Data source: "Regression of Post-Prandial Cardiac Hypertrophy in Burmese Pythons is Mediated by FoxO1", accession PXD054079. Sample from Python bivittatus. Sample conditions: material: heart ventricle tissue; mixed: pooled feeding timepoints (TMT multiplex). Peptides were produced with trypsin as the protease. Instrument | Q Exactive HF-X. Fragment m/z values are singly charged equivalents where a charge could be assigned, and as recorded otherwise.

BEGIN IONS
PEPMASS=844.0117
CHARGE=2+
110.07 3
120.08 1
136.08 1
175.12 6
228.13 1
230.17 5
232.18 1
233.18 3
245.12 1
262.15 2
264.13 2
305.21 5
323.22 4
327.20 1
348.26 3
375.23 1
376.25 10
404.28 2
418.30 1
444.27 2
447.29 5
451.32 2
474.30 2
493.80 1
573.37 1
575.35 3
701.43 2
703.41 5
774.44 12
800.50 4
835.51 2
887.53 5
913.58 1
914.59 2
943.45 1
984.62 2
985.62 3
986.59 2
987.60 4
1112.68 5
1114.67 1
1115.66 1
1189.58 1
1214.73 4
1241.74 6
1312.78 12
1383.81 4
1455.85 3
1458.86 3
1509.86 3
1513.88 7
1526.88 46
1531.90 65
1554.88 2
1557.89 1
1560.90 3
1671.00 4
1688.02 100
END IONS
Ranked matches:
- [TMTpro]-AAQQAIVQVVISR (0.99)
Formula: C68[13C]7H132N20[15N]2O21 | Explained intensity: 23% | Cleavages seen: 12 of 12 | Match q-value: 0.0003 | Precursor neutral mass: 1686.009 Da
Fragment annotation: y1 175.12, y2-NH3 245.12, y2 262.15, intact tag 305.21, internal VQV 327.20, a1 348.26, y3 375.23, b1 376.25, b2 447.29, y4 474.30, y5 573.37, b3 575.35, y6 701.43, b4 703.41, b5 774.44, y7 800.50, b6 887.53, y8 913.58, y9 984.62, b7 986.59, y10 1112.68, b10 1312.78